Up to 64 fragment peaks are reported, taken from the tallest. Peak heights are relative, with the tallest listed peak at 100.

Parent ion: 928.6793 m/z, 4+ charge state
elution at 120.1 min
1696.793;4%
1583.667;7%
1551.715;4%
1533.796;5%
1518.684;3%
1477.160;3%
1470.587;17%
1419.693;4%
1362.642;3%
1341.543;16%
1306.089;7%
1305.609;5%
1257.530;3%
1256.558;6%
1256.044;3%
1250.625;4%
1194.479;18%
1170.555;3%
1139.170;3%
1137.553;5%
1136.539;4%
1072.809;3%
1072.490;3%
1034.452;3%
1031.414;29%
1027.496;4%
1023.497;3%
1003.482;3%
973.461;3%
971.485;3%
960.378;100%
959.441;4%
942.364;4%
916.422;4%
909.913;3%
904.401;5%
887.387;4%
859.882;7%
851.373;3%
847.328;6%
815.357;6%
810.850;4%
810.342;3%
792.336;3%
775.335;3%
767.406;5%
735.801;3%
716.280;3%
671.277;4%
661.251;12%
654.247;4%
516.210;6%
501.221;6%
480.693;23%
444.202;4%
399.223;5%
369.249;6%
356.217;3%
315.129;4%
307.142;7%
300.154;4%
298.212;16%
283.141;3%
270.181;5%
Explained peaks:
307.142 y2 +C[Carbamidomethyl]K
444.202 y3 +H
501.221 y4 +G
661.251 y5 +C[Carbamidomethyl]
847.328 y6 +W
960.378 y7 +P[Oxidation]
480.693 y7++
1031.414 y8 +A
516.210 y8++
1194.479 y9 +Y
1341.543 y10 +F
671.277 y10++
1470.587 y11 +E
735.801 y11++
1583.667 y12 +I
792.336 y12++
1256.044 y20++
1477.160 y24++
298.212 b3 +VVV
369.249 b4 +A
1250.625 b22-H2O++
270.181 internal-VVA
300.154 internal-VAE
315.129 internal-AEN
356.217 internal-LIE
399.223 internal-VVAE
654.247 internal-P[Oxidation]WC[Carbamidomethyl]GH
Putative peptide: VVVAENFDDIVNNEDKDVLIEFYAP[Oxidation]WC[Carbamidomethyl]GHC[Carbamidomethyl]K [leaning] or VVVAENFDDIVNNEDKDVLIEFYAPW[Oxidation]C[Carbamidomethyl]GHC[Carbamidomethyl]K [doubtful]
Measured neutral mass: 3710.688 Da

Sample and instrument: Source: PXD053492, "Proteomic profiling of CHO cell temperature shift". The biological source of the sample is Cricetulus griseus. Experimental condition: strain: CHO-K1 (monoclonal antibody producing); material: cells; medium: SFM-II; treatment: 37 °C (no shift). Proteolysis: trypsin. The mass spectrometer used was Orbitrap Eclipse, with HCD as the fragmentation method.